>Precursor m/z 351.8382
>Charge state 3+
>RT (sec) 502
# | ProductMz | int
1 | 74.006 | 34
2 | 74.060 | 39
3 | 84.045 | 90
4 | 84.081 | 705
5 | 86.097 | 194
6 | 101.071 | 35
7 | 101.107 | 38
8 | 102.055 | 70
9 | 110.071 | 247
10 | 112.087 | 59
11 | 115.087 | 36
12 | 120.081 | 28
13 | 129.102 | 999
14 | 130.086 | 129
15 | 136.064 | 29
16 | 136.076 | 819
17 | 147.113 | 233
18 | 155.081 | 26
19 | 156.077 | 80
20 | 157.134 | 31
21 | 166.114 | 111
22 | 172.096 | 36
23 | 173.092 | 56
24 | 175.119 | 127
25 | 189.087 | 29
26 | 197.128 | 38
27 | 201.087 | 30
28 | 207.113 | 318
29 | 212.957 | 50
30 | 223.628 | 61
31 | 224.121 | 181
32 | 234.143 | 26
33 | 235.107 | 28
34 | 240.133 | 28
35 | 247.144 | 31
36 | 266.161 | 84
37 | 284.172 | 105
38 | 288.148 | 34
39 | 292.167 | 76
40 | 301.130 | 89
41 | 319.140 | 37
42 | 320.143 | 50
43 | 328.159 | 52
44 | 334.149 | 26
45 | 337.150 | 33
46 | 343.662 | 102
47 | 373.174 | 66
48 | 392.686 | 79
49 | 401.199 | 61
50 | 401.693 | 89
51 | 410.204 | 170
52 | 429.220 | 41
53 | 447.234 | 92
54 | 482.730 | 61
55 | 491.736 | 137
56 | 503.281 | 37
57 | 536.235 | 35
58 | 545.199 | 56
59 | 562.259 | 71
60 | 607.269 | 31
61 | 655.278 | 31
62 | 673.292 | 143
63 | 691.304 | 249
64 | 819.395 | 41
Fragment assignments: {"74.060": "y1++", "84.045": "imm E-H2O", "84.081": "imm K-NH3", "101.107": "imm K", "102.055": "imm E", "110.071": "imm H", "129.102": "y1-H2O", "130.086": "y1-NH3", "136.076": "imm Y", "147.113": "y1", "207.113": "a2", "224.121": "y3++", "235.107": "b2", "266.161": "y2-H2O", "284.172": "y2", "292.167": "YK internal", "301.130": "YH internal", "328.159": "y7+++", "337.150": "y5-H2O++", "373.174": "KED internal", "401.199": "y6-H2O++", "401.693": "y6-NH3++", "410.204": "y6++", "447.234": "y3", "482.730": "y7-H2O++", "491.736": "y7++", "536.235": "YKED internal", "545.199": "EDYH internal", "562.259": "y4", "607.269": "b5", "673.292": "y5-H2O", "691.304": "y5", "819.395": "y6"}
Possible sequences:
#1 AYKEDYHK (prob. 99%)
Modifications: none; Formula: C48H68N12O15; Monoisotopic mass: 1052.4927 Da; Precursor error: +0.1 ppm; Explained intensity: 78%; Bonds covered: 7 of 7; Order taken from the database: none

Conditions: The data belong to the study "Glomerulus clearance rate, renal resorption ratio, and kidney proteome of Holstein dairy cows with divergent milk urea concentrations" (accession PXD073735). Biological source: Bos taurus. Sample conditions: strain: German Holstein; material: kidney cortex and medulla; medium: total mixed ration, 15% crude protein. Peptides were produced with trypsin as the protease. The measurements were made on Q Exactive HF.